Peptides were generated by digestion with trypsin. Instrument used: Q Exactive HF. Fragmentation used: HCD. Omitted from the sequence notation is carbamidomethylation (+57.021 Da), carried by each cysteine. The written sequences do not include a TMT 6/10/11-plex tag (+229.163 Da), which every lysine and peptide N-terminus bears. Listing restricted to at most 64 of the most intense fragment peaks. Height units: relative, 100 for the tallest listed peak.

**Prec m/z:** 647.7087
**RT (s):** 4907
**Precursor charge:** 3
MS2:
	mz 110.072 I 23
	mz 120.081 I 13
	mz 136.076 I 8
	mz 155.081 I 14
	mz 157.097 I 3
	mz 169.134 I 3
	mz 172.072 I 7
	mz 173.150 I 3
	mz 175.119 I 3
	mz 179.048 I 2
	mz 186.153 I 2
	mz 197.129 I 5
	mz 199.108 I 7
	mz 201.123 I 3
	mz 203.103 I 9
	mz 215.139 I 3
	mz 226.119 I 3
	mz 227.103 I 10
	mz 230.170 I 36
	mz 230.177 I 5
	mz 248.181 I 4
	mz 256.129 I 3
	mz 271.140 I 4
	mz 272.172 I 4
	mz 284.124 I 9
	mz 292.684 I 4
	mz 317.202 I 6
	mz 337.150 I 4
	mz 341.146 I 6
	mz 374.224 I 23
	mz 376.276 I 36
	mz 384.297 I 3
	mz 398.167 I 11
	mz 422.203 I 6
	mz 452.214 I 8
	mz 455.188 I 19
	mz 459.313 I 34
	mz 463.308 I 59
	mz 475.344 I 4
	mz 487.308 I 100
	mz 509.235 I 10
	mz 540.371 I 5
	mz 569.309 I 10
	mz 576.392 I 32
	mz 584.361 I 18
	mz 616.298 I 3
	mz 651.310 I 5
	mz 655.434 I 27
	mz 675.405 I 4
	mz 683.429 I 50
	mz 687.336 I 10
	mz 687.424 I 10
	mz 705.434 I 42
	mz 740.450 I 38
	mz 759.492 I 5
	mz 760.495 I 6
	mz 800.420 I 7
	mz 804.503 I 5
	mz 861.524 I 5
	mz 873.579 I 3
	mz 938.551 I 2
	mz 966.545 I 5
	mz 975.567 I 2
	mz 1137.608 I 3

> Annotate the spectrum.
155.081 = internal-GP, 157.097 = internal-VG, 169.134 = internal-PV-CO, 172.072 = internal-NG, 197.129 = internal-PV, 199.108 = internal-PE-CO, 201.123 = internal-LS, 227.103 = internal-PE, 230.170 = intact tag, 271.140 = internal-NGV, 284.124 = internal-GPE, 317.202 = b1, 341.146 = internal-PEN, 374.224 = b2, 376.276 = y1, 398.167 = internal-GPEN, 459.313 = a3, 463.308 = y2, 487.308 = b3, 576.392 = y3, 584.361 = b4, 655.434 = a5, 683.429 = b5, 687.424 = y4-H2O, 705.434 = y4, 740.450 = b6, 804.503 = y5, 861.524 = y6, 938.551 = a8, 966.545 = b8, 975.567 = y7, 1137.608 = b10

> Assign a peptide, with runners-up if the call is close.
SGLPVGPENGVELSK
Confidence: 0.99

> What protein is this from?
Signal recognition particle receptor subunit alpha (SRPRA, P08240), residues 192 to 206.